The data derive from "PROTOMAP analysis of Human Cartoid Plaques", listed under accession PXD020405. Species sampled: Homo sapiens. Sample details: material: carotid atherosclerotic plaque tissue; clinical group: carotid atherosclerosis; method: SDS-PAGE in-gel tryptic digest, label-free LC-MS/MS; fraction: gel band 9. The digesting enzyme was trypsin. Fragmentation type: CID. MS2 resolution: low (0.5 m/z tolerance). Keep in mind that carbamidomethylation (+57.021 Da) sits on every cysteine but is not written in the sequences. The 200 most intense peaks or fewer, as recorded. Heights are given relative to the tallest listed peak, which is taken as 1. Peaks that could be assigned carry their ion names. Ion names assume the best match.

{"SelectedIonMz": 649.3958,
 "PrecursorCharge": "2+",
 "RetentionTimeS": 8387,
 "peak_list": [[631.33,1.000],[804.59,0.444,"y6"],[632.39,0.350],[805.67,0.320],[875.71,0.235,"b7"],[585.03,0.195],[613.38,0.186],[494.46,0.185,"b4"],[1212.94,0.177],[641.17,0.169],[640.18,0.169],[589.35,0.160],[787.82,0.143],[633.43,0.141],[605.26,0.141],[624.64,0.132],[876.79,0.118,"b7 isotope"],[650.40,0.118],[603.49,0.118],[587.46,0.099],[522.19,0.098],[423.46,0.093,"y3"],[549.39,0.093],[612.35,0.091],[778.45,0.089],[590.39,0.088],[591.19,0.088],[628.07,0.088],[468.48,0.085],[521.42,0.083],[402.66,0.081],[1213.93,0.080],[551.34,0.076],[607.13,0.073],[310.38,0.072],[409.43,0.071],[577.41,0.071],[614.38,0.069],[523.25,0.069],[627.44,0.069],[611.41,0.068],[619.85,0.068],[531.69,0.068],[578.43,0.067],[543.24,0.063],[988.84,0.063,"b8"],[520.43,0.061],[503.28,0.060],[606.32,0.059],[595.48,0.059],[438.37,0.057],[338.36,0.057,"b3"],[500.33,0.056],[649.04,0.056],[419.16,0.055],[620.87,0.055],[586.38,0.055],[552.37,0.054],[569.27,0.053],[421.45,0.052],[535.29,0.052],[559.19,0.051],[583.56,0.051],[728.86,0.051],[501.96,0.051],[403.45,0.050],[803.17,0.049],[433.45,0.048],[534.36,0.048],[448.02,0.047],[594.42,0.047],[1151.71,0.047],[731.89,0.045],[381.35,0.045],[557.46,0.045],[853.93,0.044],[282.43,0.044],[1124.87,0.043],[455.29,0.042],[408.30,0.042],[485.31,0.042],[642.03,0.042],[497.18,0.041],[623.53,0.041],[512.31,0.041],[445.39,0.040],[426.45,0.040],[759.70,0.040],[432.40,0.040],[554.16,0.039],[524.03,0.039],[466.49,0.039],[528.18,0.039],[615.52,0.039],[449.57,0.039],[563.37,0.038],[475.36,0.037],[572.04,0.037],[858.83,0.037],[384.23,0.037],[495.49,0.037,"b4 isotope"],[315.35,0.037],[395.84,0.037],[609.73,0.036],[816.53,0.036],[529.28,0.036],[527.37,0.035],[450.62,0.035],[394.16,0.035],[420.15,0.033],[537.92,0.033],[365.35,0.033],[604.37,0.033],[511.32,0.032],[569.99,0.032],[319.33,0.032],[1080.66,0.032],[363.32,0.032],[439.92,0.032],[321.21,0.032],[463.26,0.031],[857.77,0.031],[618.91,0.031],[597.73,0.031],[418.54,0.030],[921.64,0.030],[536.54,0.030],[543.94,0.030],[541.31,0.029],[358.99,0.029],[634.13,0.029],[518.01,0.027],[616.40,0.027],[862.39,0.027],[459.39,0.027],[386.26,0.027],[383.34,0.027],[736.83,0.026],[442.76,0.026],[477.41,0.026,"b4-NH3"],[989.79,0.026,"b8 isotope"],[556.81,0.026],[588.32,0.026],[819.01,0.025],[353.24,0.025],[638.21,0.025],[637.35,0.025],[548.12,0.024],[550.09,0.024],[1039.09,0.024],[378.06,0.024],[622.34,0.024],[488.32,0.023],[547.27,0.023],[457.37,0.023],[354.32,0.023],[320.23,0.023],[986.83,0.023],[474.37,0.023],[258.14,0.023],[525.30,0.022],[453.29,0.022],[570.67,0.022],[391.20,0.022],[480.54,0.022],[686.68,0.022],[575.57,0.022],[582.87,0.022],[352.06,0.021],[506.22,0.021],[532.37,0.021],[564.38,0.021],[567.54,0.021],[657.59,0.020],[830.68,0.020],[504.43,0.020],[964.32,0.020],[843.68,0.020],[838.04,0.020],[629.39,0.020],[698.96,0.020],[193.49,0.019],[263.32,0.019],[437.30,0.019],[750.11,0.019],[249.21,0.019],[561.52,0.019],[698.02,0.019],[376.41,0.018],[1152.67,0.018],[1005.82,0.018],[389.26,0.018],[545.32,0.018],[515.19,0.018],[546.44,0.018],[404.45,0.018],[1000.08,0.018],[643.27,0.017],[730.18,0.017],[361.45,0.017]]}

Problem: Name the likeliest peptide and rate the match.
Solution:
#1 LHSRPRKLYK | 95%

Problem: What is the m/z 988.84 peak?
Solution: m/z 988.84: b8, the first 8 residues (LHSRPRKL), charge 1+.